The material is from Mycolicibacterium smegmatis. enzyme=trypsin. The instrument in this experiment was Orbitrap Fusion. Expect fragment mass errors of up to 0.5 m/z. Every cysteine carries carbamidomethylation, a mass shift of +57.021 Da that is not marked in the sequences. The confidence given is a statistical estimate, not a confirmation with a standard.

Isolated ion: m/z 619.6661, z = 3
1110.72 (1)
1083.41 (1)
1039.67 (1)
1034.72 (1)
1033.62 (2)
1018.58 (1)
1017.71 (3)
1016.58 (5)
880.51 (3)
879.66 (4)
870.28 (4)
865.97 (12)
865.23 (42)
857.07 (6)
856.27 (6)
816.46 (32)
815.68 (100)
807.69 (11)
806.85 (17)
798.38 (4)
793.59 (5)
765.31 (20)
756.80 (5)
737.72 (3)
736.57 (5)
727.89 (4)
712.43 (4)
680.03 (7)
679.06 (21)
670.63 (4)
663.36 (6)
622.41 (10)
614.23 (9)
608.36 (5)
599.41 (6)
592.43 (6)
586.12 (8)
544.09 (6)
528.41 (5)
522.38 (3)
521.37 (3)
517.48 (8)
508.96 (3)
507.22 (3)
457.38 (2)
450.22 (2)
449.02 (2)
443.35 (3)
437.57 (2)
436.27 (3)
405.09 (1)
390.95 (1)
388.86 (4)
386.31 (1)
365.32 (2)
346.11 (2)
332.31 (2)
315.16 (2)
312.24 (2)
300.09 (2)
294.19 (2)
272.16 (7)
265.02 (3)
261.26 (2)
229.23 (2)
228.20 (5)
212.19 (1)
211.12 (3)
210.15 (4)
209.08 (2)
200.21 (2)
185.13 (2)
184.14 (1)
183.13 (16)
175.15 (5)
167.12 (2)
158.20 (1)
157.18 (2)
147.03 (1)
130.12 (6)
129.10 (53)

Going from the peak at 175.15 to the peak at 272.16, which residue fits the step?
The residue mass of proline (P) is 97.05, which matches the gap of 97.01.

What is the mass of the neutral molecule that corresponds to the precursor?
1855.976 Da, which is the difference m/z − 1.00728 multiplied by 3.

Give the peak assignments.
157.18  y1-H2O
175.15  y1
210.15  b2-H2O
228.20  b2
272.16  y2
517.48  y8²⁺
679.06  y11²⁺
736.57  y12²⁺
765.31  y13²⁺
793.59  b14²⁺
806.85  y14-H2O²⁺ or y14-NH3²⁺
815.68  y14²⁺
865.23  y15²⁺

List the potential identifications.
KVTGDDAHHNLLQRPR
Confidence: 99%
Could also be: none in contention

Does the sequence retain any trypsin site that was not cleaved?
Yes, 1: after K1.

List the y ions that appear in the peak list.
y1, y2, y8, y11, y12, y13, y14 and y15.